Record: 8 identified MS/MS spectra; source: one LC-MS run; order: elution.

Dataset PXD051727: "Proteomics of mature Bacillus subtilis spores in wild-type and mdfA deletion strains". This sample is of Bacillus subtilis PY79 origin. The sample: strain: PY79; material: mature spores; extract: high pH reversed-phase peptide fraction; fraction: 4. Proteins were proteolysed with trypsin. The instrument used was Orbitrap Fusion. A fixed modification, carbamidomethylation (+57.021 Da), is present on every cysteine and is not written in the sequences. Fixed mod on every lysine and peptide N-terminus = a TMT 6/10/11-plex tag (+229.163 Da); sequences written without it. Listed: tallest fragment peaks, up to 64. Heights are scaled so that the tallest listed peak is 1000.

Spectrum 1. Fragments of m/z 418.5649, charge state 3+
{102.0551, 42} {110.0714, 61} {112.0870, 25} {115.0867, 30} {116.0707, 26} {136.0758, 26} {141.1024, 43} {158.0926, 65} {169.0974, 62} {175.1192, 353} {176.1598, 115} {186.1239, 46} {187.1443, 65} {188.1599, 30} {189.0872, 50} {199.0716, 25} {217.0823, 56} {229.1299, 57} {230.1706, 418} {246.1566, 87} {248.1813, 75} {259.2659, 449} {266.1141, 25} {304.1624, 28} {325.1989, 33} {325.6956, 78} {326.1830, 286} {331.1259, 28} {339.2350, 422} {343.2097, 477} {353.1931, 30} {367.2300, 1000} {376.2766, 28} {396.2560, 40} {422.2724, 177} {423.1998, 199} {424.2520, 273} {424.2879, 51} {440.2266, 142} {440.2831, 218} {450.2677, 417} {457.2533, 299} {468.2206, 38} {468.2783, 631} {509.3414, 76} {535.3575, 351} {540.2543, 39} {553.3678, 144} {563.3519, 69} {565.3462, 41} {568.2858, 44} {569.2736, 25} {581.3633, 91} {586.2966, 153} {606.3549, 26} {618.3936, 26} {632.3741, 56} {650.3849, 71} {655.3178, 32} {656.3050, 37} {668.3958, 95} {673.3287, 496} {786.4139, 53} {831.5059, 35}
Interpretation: HTLSENPAR, confident, 99%
Formula: C50[13C]4H89N16[15N]O17
Mass error: +0.1 ppm
Identified fragments:
| m/z | ion |
|---|---|
| 102.0551 | E immonium |
| 110.0714 | H immonium |
| 112.0870 | R-NH3 immonium |
| 141.1024 | int(PA-CO) |
| 158.0926 | y1-NH3 |
| 169.0974 | int(PA) |
| 175.1192 | y1 |
| 189.0872 | int(SE-CO) |
| 199.0716 | int(SE-H2O) |
| 217.0823 | int(SE) |
| 229.1299 | y4^2 |
| 230.1706 | whole tag |
| 246.1566 | y2 |
| 325.1989 | y3-H2O |
| 325.6956 | b4-H2O^2 |
| 326.1830 | y3-NH3 |
| 331.1259 | int(SEN) |
| 339.2350 | a1 |
| 343.2097 | y3 |
| 367.2300 | b1 |
| 440.2266 | y4-NH3 |
| 440.2831 | a2 |
| 450.2677 | b2-H2O |
| 457.2533 | y4 |
| 468.2783 | b2 |
| 553.3678 | a3 |
| 563.3519 | b3-H2O |
| 568.2858 | y5-H2O |
| 569.2736 | y5-NH3 |
| 581.3633 | b3 |
| 586.2966 | y5 |
| 650.3849 | b4-H2O |
| 655.3178 | y6-H2O |
| 656.3050 | y6-NH3 |
| 668.3958 | b4 |
| 673.3287 | y6 |
| 786.4139 | y7 |

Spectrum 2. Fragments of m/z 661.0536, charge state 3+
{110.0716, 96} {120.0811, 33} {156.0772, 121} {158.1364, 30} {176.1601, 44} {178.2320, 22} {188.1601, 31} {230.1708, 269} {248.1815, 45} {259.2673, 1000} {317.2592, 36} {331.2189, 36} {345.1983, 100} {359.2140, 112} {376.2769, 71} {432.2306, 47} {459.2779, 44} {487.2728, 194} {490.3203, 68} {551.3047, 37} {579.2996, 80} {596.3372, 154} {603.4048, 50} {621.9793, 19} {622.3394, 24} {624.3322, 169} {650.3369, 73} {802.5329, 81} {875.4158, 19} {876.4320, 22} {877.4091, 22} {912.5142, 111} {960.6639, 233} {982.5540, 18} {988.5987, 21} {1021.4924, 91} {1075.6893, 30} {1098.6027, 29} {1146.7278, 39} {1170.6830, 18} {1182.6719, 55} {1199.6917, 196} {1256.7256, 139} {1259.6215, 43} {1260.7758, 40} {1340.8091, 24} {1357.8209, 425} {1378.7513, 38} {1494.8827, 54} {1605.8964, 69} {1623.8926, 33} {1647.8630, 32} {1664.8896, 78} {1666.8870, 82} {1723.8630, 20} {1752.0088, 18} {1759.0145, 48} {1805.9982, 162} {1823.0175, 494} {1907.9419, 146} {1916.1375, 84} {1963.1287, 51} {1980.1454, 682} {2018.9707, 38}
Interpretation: EQHPNADKLNK, confident, 99%
Formula: C78[13C]12H148N21[15N]3O25
Mass error: +1.4 ppm
Identified fragments:
| m/z | ion |
|---|---|
| 110.0716 | H immonium |
| 230.1708 | whole tag |
| 331.2189 | a1 |
| 359.2140 | b1 |
| 376.2769 | y1 |
| 459.2779 | a2 |
| 487.2728 | b2 |
| 490.3203 | y2 |
| 596.3372 | a3 |
| 603.4048 | y3 |
| 624.3322 | b3 |
| 960.6639 | y4 |
| 1021.4924 | b7 |
| 1075.6893 | y5 |
| 1146.7278 | y6 |
| 1260.7758 | y7 |
| 1340.8091 | y8-NH3 |
| 1357.8209 | y8 |
| 1378.7513 | b8 |
| 1494.8827 | y9 |

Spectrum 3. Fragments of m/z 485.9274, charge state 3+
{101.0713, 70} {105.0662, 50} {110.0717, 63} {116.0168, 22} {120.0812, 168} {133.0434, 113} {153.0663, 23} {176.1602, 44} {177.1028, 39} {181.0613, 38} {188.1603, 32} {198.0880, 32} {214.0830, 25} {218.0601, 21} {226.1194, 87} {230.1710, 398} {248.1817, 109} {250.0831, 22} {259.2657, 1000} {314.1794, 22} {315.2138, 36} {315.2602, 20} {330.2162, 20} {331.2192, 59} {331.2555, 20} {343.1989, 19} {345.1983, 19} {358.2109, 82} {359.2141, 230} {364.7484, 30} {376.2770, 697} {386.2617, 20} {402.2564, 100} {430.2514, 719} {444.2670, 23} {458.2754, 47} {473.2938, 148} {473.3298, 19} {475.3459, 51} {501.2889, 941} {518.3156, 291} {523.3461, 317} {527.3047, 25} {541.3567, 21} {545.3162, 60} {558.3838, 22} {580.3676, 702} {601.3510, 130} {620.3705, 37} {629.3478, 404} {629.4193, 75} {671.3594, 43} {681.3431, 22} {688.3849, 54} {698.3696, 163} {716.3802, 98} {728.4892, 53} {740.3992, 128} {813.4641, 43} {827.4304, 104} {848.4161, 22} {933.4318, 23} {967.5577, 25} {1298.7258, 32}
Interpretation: EAAQSCGFK, confident, 99%
Formula: C57[13C]8H104N14[15N]2O19S
Mass error: +0.7 ppm
Identified fragments:
| m/z | ion |
|---|---|
| 101.0713 | Q immonium |
| 120.0812 | F immonium |
| 133.0434 | C(cam) immonium |
| 218.0601 | int(CG) |
| 230.1710 | whole tag |
| 331.2192 | a1 |
| 359.2141 | b1 |
| 376.2770 | y1 |
| 402.2564 | a2 |
| 430.2514 | b2 |
| 473.2938 | a3 |
| 501.2889 | b3 |
| 523.3461 | y2 |
| 580.3676 | y3 |
| 601.3510 | a4 |
| 629.3478 | b4 |
| 688.3849 | a5 |
| 698.3696 | b5-H2O |
| 716.3802 | b5 |
| 740.3992 | y4 |
| 827.4304 | y5 |
| 933.4318 | b7 |

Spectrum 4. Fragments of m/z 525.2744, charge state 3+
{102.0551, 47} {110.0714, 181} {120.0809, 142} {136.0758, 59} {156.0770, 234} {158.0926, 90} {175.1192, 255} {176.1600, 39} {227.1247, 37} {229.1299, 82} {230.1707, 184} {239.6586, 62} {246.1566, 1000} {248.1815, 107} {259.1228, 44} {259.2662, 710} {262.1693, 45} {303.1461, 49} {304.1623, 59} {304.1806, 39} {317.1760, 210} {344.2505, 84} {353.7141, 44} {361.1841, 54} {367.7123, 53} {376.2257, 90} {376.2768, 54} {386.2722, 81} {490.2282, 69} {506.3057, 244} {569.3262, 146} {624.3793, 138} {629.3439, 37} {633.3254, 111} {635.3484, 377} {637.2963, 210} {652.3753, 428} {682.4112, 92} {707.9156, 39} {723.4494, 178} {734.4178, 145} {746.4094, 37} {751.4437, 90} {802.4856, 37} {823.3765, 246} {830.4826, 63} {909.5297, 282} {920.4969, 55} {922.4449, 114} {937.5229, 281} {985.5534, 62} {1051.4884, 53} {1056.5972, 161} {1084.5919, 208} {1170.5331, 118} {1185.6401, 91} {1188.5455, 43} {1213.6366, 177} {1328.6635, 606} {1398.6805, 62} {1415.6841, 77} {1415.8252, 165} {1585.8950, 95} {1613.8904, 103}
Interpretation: RHEVWFEDAR, confident, 99%
Formula: C68[13C]4H105N20[15N]O19
Mass error: +0.9 ppm
Identified fragments:
| m/z | ion |
|---|---|
| 102.0551 | E immonium |
| 110.0714 | H immonium |
| 120.0809 | F immonium |
| 158.0926 | y1-NH3 |
| 175.1192 | y1 |
| 229.1299 | y2-NH3 |
| 230.1707 | whole tag |
| 246.1566 | y2 |
| 262.1693 | b2^2 |
| 361.1841 | y3 |
| 367.7123 | b4-NH3^2 |
| 376.2257 | b4^2 |
| 386.2722 | b1 |
| 490.2282 | y4 |
| 506.3057 | b2-NH3 |
| 624.3793 | a3 |
| 635.3484 | b3-NH3 |
| 637.2963 | y5 |
| 652.3753 | b3 |
| 723.4494 | a4 |
| 734.4178 | b4-NH3 |
| 751.4437 | b4 |
| 823.3765 | y6 |
| 909.5297 | a5 |
| 920.4969 | b5-NH3 |
| 922.4449 | y7 |
| 937.5229 | b5 |
| 1051.4884 | y8 |
| 1056.5972 | a6 |
| 1084.5919 | b6 |
| 1170.5331 | y9-H2O |
| 1185.6401 | a7 |
| 1188.5455 | y9 |
| 1213.6366 | b7 |
| 1328.6635 | b8 |

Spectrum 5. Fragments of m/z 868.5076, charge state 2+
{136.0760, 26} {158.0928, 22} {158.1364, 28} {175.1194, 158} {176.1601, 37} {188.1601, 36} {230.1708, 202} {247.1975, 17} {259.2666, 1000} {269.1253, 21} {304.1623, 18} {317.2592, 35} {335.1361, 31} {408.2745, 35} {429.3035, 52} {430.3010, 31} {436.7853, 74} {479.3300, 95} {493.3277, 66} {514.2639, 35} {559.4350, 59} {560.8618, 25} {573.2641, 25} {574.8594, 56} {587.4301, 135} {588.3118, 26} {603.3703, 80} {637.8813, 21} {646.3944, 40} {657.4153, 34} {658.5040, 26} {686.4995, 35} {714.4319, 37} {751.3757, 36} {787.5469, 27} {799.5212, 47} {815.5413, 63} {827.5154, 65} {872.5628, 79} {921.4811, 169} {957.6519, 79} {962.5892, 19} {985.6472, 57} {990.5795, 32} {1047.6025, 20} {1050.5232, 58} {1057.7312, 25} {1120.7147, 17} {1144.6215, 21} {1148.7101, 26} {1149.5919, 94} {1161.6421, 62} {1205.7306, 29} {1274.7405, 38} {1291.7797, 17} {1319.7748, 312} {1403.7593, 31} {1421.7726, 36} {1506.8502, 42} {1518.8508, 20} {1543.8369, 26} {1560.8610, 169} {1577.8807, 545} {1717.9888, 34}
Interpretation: KVEGIYGNIER, confident, 99%
Formula: C72[13C]8H132N18[15N]2O22
Mass error: -1.6 ppm
Identified fragments:
| m/z | ion |
|---|---|
| 136.0760 | Y immonium |
| 158.0928 | y1-NH3 |
| 175.1194 | y1 |
| 230.1708 | whole tag |
| 304.1623 | y2 |
| 335.1361 | int(YGN) |
| 493.3277 | b5^2 |
| 514.2639 | y4-NH3 |
| 559.4350 | a1 |
| 574.8594 | b6^2 |
| 587.4301 | b1 |
| 588.3118 | y5 |
| 603.3703 | b7^2 |
| 658.5040 | a2 |
| 686.4995 | b2 |
| 751.3757 | y6 |
| 787.5469 | a3 |
| 815.5413 | b3 |
| 872.5628 | b4 |
| 921.4811 | y8 |
| 957.6519 | a5 |
| 985.6472 | b5 |
| 1050.5232 | y9 |
| 1120.7147 | a6 |
| 1148.7101 | b6 |
| 1149.5919 | y10 |
| 1205.7306 | b7 |
| 1291.7797 | a8 |
| 1319.7748 | b8 |

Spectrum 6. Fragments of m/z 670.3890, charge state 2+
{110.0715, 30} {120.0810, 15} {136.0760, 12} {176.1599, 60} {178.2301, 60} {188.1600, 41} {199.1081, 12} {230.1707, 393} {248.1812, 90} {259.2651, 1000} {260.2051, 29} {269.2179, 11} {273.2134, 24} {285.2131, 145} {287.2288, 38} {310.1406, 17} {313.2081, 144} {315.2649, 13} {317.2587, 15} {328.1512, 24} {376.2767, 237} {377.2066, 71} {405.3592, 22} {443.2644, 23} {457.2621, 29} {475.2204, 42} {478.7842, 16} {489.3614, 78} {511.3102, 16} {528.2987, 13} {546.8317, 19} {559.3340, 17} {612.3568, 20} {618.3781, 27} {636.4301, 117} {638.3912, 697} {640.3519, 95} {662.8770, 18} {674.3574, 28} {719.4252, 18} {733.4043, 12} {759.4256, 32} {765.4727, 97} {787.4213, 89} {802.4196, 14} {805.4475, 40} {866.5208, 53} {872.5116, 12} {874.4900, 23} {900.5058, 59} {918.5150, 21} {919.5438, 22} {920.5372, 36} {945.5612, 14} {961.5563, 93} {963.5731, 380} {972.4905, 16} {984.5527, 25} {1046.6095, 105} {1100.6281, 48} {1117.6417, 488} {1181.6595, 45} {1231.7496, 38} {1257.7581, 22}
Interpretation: M(+15.99)PTEFIK, confident, 99%
Formula: C56[13C]8H104N10[15N]2O16S
Mass error: +0.9 ppm
Identified fragments:
| m/z | ion |
|---|---|
| 120.0810 | F immonium |
| 230.1707 | whole tag |
| 376.2767 | y1 |
| 377.2066 | b1 |
| 489.3614 | y2 |
| 511.3102 | b3-CH4SO |
| 636.4301 | y3 |
| 638.3912 | precursor-CH4SO^2 |
| 640.3519 | b4-CH4SO |
| 765.4727 | y4 |
| 787.4213 | b5-CH4SO |
| 866.5208 | y5 |
| 900.5058 | b6-CH4SO |
| 945.5612 | y6-H2O |
| 963.5731 | y6 |

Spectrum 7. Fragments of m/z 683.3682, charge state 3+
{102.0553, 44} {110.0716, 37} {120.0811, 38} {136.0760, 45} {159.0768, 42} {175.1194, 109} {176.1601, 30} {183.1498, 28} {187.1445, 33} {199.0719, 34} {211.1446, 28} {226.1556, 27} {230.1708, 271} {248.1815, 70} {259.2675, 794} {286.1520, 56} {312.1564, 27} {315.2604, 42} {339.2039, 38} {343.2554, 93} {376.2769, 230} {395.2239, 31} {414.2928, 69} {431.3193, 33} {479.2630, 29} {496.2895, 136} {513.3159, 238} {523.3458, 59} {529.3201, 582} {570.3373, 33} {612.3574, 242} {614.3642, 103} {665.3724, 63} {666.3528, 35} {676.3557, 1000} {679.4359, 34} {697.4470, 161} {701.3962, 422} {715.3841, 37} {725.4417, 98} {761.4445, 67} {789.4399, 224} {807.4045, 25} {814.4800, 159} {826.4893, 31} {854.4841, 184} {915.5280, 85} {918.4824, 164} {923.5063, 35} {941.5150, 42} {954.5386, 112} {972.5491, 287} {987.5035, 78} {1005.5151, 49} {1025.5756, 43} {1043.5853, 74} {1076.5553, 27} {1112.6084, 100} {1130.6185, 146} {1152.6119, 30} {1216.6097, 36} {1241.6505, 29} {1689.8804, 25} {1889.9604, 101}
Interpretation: IADM(+15.99)LESAGTLSTPLQR, confident, 99%
Formula: C84[13C]4H151N22[15N]O30S
Mass error: +0.3 ppm
Identified fragments:
| m/z | ion |
|---|---|
| 102.0553 | E immonium |
| 159.0768 | int(SA) |
| 175.1194 | y1 |
| 183.1498 | int(PL-CO) |
| 211.1446 | int(PL) |
| 230.1708 | whole tag |
| 286.1520 | y2-NH3 |
| 315.2604 | a1 |
| 339.2039 | int(PLQ) |
| 343.2554 | b1 |
| 414.2928 | b2 |
| 496.2895 | y4-NH3 |
| 513.3159 | y4 |
| 529.3201 | b3 |
| 612.3574 | b4-CH4SO |
| 614.3642 | y5 |
| 676.3557 | b4 |
| 701.3962 | y6 |
| 725.4417 | b5-CH4SO |
| 761.4445 | a5 |
| 789.4399 | b5 |
| 814.4800 | y7 |
| 854.4841 | b6-CH4SO |
| 915.5280 | y8 |
| 918.4824 | b6 |
| 941.5150 | b7-CH4SO |
| 954.5386 | y9-H2O |
| 972.5491 | y9 |
| 987.5035 | b7-H2O |
| 1005.5151 | b7 |
| 1025.5756 | y10-H2O |
| 1043.5853 | y10 |
| 1076.5553 | b8 |
| 1112.6084 | y11-H2O |
| 1130.6185 | y11 |
| 1216.6097 | b10-H2O |
| 1241.6505 | y12-H2O |

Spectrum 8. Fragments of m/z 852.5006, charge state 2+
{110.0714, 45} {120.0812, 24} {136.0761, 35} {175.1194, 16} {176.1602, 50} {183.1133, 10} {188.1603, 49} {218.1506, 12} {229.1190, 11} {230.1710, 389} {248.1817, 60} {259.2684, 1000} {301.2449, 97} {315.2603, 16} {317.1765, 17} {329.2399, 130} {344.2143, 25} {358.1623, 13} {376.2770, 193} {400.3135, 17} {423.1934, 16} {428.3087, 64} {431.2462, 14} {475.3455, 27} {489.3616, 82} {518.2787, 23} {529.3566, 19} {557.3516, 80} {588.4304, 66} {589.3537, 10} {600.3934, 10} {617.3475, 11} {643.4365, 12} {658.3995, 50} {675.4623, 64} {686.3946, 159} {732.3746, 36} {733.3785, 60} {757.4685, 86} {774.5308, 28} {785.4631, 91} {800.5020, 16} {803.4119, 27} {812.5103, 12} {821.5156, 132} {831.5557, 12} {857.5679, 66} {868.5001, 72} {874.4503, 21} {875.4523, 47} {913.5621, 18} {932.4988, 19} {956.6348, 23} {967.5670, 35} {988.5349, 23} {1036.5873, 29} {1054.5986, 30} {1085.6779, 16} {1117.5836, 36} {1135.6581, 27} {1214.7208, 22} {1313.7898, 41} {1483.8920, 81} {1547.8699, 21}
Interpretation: NSSVDAALELVK, fairly confident, 90%
Formula: C69[13C]8H132N16[15N]2O24
Mass error: -0.3 ppm
Identified fragments:
| m/z | ion |
|---|---|
| 230.1710 | whole tag |
| 344.2143 | b1 |
| 376.2770 | y1 |
| 431.2462 | b2 |
| 475.3455 | y2 |
| 518.2787 | b3 |
| 588.4304 | y3 |
| 589.3537 | a4 |
| 617.3475 | b4 |
| 732.3746 | b5 |
| 803.4119 | b6 |
| 874.4503 | b7 |